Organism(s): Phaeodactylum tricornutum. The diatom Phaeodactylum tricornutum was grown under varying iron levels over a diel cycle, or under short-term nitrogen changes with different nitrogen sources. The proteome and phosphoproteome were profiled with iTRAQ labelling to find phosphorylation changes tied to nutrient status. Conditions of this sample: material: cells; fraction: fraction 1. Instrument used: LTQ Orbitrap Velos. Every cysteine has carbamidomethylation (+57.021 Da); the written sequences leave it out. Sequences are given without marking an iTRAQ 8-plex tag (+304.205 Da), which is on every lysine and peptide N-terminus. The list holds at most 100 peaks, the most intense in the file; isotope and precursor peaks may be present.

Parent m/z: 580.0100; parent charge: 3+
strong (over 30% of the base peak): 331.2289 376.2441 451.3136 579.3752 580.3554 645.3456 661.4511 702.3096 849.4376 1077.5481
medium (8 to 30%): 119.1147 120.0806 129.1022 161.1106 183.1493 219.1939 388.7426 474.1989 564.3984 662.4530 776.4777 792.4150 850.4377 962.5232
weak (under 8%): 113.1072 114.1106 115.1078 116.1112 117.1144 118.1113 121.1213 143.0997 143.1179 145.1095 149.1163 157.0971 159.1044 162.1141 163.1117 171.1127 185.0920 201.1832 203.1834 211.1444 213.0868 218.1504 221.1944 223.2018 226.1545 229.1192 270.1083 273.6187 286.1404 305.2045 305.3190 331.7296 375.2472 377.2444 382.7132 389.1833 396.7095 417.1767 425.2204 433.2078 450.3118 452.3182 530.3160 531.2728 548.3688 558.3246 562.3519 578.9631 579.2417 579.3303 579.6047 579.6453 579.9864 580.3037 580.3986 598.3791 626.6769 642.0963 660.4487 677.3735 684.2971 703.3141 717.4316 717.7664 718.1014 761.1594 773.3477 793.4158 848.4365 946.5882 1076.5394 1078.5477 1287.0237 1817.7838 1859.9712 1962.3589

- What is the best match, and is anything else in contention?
  APGDFGLDPLK (fairly confident, 90%)

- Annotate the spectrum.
  - reporter ion, 113.11
- reporter ion, 114.11
- reporter ion, 115.11
- reporter ion, 116.11
- reporter ion, 117.11
- reporter ion, 118.11
- reporter ion, 119.11
- reporter ion, 121.12
- internal-GL-CO, 143.12
- internal-GL, 171.11
- internal-PL-CO, 183.15
- internal-DP-CO, 185.09
- internal-PL, 211.14
- internal-DP, 213.09
- internal-LD, 229.12
- internal-PGD, 270.11
- internal-GLD, 286.14
- y3++, 331.23
- y3++ 13C, 331.73
- b1, 376.24
- b1 13C, 377.24
- y4++, 388.74
- internal-PGDF, 417.18
- internal-DFGL, 433.21
- y1, 451.31
- y1 13C, 452.32
- internal-PGDFG, 474.20
- b3, 530.32
- y2, 564.40
- b4, 645.35
- y3, 661.45
- y3 13C, 662.45
- y4, 776.48
- b5, 792.42
- b5 13C, 793.42
- b6, 849.44
- b6 13C, 850.44
- y6, 946.59
- b7, 962.52
- b8, 1077.55
- b8 13C, 1078.55

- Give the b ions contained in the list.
  b1, b3, b4, b5, b6, b7 and b8.

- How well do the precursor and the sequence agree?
  The deviation from the calculated m/z of 580.0047 is +9.2 ppm.

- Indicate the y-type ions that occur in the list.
  y1, y2, y3, y4 and y6.

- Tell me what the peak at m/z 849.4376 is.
  The identity of the m/z 849.4376 peak is b6: the first 6 residues (APGDFG), charge 1+.